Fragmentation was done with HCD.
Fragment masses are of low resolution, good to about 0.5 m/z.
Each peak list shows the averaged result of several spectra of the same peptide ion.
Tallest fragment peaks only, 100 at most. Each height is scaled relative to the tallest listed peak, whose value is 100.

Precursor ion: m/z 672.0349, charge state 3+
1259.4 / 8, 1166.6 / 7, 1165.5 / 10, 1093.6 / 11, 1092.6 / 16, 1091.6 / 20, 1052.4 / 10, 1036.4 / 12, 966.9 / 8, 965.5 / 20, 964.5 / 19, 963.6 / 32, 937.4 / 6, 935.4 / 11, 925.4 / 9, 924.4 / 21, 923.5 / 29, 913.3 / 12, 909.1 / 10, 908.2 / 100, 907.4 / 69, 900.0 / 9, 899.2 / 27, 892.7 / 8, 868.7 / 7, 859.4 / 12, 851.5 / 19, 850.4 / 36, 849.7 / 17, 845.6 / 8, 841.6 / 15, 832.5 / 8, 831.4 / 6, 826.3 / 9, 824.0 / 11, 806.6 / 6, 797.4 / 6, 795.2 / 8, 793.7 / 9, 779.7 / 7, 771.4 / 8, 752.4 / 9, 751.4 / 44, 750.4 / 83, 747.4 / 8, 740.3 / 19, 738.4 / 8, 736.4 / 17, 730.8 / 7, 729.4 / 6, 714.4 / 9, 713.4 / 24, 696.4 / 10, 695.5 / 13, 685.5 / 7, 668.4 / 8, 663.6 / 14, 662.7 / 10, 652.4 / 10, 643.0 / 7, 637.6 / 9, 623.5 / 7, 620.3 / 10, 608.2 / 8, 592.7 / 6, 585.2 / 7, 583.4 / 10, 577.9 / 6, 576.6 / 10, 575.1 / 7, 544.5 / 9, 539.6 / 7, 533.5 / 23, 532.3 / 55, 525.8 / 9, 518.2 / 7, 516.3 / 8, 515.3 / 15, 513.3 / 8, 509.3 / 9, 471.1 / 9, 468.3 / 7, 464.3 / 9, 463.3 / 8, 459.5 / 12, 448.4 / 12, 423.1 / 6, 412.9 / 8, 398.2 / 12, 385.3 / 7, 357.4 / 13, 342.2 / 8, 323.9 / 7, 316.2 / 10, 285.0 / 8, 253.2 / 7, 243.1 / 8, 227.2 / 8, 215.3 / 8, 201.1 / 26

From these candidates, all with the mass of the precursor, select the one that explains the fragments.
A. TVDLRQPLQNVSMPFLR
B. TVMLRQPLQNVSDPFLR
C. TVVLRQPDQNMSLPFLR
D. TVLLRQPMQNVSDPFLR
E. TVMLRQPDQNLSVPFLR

(A)

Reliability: 99%
Explained peaks: 532.3 (y4) | 750.4 (y6) | 849.7 (y7) | 963.6 (y8) | 1091.6 (y9) | 793.7 (y13 2+) | 850.4 (y14 2+) | 907.4 (y15 2+) | 201.1 (b2) | 316.2 (b3) | 585.2 (b5) | 713.4 (b6) | 357.4 (b6 2+) | 923.5 (b8) | 1165.5 (b10) | 583.4 (b10 2+) | 515.3 (y4-NH3) | 832.5 (y7-NH3) | 695.5 (b6-H2O) | 533.5 (y4 iso1) | 714.4 (b6 iso1) | 751.4 (y6 iso1) | 924.4 (b8 iso1) | 964.5 (y8 iso1) | 1092.6 (y9 iso1) | 1166.6 (b10 iso1)